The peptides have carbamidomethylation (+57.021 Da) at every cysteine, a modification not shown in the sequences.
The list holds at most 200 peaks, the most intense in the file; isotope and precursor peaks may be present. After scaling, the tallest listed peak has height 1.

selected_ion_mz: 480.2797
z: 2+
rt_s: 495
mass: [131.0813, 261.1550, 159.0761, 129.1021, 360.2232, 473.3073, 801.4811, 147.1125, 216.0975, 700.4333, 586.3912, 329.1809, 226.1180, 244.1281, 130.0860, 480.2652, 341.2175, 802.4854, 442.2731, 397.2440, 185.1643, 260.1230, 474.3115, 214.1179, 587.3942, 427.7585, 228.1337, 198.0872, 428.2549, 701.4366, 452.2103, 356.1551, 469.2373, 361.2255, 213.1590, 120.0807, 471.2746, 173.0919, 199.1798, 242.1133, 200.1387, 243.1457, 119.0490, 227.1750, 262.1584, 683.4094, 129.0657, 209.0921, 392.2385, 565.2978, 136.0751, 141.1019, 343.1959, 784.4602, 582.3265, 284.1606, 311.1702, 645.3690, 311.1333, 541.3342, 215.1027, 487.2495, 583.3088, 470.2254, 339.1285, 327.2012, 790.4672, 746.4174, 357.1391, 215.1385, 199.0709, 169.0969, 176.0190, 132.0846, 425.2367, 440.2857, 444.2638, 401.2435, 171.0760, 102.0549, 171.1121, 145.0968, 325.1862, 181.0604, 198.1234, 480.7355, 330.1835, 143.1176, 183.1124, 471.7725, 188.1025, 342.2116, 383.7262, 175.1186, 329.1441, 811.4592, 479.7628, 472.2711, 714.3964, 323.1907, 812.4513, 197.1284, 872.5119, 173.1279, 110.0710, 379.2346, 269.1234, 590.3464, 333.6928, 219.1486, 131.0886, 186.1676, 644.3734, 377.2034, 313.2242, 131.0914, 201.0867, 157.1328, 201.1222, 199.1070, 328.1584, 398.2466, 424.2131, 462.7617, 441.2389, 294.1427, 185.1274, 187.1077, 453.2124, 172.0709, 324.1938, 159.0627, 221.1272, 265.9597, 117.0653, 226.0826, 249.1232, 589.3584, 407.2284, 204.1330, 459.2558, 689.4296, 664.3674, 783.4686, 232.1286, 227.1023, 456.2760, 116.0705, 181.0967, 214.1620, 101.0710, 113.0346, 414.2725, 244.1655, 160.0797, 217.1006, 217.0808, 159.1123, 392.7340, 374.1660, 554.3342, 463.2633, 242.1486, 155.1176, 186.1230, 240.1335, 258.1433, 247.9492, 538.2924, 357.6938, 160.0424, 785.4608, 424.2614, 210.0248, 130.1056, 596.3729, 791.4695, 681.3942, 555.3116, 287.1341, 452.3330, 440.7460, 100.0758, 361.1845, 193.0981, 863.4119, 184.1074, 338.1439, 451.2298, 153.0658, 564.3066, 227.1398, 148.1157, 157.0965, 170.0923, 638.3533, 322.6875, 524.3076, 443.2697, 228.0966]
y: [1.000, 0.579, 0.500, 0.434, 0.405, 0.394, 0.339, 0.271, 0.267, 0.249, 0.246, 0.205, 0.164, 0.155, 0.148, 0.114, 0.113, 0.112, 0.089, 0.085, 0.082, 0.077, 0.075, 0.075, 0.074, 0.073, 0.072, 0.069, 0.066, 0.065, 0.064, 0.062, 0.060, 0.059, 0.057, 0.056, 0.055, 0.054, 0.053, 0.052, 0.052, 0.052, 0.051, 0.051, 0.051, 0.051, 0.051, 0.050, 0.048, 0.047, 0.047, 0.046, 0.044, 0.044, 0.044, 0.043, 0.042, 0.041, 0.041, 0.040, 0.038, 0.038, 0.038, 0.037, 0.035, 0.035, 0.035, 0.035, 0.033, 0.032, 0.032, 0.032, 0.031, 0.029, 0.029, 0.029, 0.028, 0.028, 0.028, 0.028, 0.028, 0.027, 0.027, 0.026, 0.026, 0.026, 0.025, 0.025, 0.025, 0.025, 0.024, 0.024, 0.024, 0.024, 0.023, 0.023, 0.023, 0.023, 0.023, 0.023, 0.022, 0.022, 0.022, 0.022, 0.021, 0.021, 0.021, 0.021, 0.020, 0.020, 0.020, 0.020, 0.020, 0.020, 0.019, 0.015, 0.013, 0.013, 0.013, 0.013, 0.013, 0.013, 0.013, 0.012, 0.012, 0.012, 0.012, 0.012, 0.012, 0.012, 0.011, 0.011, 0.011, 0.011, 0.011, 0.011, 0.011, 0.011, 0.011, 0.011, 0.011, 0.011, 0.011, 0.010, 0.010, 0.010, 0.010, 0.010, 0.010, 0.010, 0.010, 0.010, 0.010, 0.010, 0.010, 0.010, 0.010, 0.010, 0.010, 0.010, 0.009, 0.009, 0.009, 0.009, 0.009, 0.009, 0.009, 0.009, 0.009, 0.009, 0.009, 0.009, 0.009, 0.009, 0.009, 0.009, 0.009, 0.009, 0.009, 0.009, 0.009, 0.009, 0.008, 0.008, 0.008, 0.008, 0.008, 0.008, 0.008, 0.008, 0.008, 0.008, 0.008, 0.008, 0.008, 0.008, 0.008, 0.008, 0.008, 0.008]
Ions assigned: 129.1021 is y1-H2O | 130.0860 is y1-NH3 | 130.1056 is y1-H2O 13C | 131.0813 is a2 | 131.0886 is y1-NH3 13C | 132.0846 is a2 13C | 145.0968 is AT-CO internal | 147.1125 is y1 | 148.1157 is y1 13C | 159.0761 is b2 | 160.0797 is b2 13C | 173.0919 is AT internal | 185.1643 is LV-CO internal | 186.1230 is VN-CO internal | 186.1676 is LV-CO internal 13C | 188.1025 is TN-CO internal | 198.0872 is TN-H2O internal | 199.1798 is LL-CO internal | 200.1387 is NL-CO internal | 213.1590 is LV internal | 214.1179 is VN internal | 214.1620 is LV internal 13C | 216.0975 is TN internal | 217.1006 is TN internal 13C | 227.1750 is LL internal | 228.1337 is NL internal | 232.1286 is a3 | 242.1133 is b3-H2O | 243.1457 is y2-H2O | 244.1281 is y2-NH3 | 260.1230 is b3 | 261.1550 is y2 | 262.1584 is y2 13C | 269.1234 is ATN-H2O internal | 287.1341 is ATN internal | 311.1702 is TNL-H2O internal | 327.2012 is LVN internal | 329.1809 is TNL internal | 330.1835 is TNL internal 13C | 341.2175 is NLL internal | 342.2116 is y3-H2O | 343.1959 is y3-NH3 | 356.1551 is b4-H2O | 357.1391 is b4-NH3 | 360.2232 is y3 | 361.2255 is y3 13C | 374.1660 is b4 | 392.2385 is y7-H2O^2 | 392.7340 is y7-NH3^2 | 401.2435 is y7^2 | 427.7585 is y8-H2O^2 | 440.2857 is NLLV internal | 456.2760 is y4-NH3 | 459.2558 is a5 | 469.2373 is b5-H2O | 470.2254 is b5-NH3 | 471.2746 is precursor-H2O^2 | 471.7725 is precursor-H2O^2 13C | 472.2711 is precursor-H2O^2 13C2 | 473.3073 is y4 | 474.3115 is y4 13C | 487.2495 is b5 | 582.3265 is b6-H2O | 583.3088 is b6-NH3 | 586.3912 is y5 | 587.3942 is y5 13C | 681.3942 is b7-H2O | 683.4094 is y6-NH3 | 700.4333 is y6 | 701.4366 is y6 13C | 783.4686 is y7-H2O | 784.4602 is y7-NH3 | 785.4608 is y7-NH3 13C | 801.4811 is y7 | 802.4854 is y7 13C | 872.5119 is y8
Ranked matches:
1. SATNLLVNK [99%]
Mass error: +0.1 ppm
Cleavages seen: 8 of 8
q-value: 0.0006
Protein match: EGF-like domain-containing protein (DDB_G0270488, Q55E77)
Position in protein: 1508-1516
Protein's organism: Dictyostelium discoideum
Residues the ladder does not order: none

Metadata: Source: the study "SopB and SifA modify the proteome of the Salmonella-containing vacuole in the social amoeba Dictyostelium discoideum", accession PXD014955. The study covers Dictyostelium discoideum and Salmonella enterica subsp. enterica serovar Typhimurium str. 14028S. Sample details: fraction: gel slice 1. Digestion enzyme: trypsin. Mass spectrometer: Q Exactive. Fragmentation method: HCD.